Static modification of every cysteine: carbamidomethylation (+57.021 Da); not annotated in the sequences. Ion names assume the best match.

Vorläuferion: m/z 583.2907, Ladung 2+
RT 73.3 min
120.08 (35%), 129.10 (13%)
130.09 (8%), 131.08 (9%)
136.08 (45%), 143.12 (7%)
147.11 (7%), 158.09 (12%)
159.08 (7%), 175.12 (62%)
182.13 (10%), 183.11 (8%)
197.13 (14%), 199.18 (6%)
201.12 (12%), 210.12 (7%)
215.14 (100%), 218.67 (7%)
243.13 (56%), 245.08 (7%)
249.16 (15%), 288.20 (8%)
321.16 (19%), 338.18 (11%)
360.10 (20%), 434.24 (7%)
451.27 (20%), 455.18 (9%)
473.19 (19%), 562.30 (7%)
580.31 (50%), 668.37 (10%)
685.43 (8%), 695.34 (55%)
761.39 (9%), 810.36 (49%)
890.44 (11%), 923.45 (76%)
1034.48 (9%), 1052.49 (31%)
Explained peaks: y1 +R (175.12), y2 +Y (338.18), y3 +L (451.27), y4 +E (580.31), y5 +D (695.34), y6 +D (810.36), y7 +I (923.45), y8 +E (1052.49), b2 +IE (243.13), y1-NH3 (158.09), y2-NH3 (321.16), y3-NH3 (434.24), y4-H2O (562.30), y8-H2O (1034.48), a2 (215.14), int DE (245.08), int DDE (360.10), int EIDD (473.19), imm Y (136.08)
Proposed sequence: IEIDDELYR
Est. probability: 0.99
Mods: none | Formula: C51H80N12O19 | Calculated mass: 1164.5663 Da | Error: +0.5 ppm | Intensity explained: 75% | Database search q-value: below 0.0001 | Protein: Negative modulator of initiation of replication (seqA, B4ESN7) | Residues the ladder does not order: none

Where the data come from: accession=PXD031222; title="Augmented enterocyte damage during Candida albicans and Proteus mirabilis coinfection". Species listed for the study: Candida albicans and Proteus mirabilis HI4320. The sample: strain: HI4320; medium: KBM cell culture medium; treatment: none (unconditioned medium); time: 5 h. Protein digestion was performed with trypsin. Acquisition instrument: Q Exactive HF.